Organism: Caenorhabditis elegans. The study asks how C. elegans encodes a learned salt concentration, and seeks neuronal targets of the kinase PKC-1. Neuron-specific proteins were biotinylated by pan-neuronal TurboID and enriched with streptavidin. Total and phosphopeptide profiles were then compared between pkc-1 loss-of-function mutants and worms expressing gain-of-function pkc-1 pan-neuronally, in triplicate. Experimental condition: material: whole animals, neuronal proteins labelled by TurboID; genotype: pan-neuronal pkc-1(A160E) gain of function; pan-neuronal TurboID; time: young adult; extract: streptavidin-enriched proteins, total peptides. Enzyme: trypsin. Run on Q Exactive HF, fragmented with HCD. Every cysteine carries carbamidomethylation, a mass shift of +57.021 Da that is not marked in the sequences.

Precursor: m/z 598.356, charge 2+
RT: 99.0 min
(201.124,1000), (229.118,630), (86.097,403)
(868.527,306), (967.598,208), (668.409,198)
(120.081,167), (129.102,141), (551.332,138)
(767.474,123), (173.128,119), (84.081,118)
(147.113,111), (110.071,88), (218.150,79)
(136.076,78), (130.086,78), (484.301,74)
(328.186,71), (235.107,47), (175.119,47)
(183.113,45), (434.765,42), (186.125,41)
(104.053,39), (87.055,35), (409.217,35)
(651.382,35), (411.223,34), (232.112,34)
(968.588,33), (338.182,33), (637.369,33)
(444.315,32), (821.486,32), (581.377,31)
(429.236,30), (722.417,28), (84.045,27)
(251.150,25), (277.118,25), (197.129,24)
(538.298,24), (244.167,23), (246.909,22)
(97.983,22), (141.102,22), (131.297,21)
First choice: DIVTVSHLLAK
P(correct): 99%
Alternative assignments: none
Formula: C54H94N14O16; Monoisotopic mass: 1194.6972 Da; Backbone bonds with an ion: 8 of 10; Protein: Spectrin beta chain (unc-70, E0AHA7); Residues whose order the peaks leave open: D1-I2
Annotation: 84.08 [immonium K-NH3]; 86.10 [immonium L/I]; 110.07 [immonium H]; 129.10 [y(1)-H2O]; 130.09 [y(1)-NH3]; 147.11 [y(1)]; 201.12 [a(2)]; 218.15 [y(2)]; 229.12 [b(2)]; 251.15 [internal HL]; 328.19 [b(3)]; 338.18 [internal SHL]; 411.22 [b(4)-H2O]; 429.24 [b(4)]; 434.77 [y(8)++]; 444.32 [y(4)]; 484.30 [y(9)++]; 581.38 [y(5)]; 651.38 [y(6)-NH3]; 668.41 [y(6)]; 767.47 [y(7)]; 868.53 [y(8)]; 967.60 [y(9)]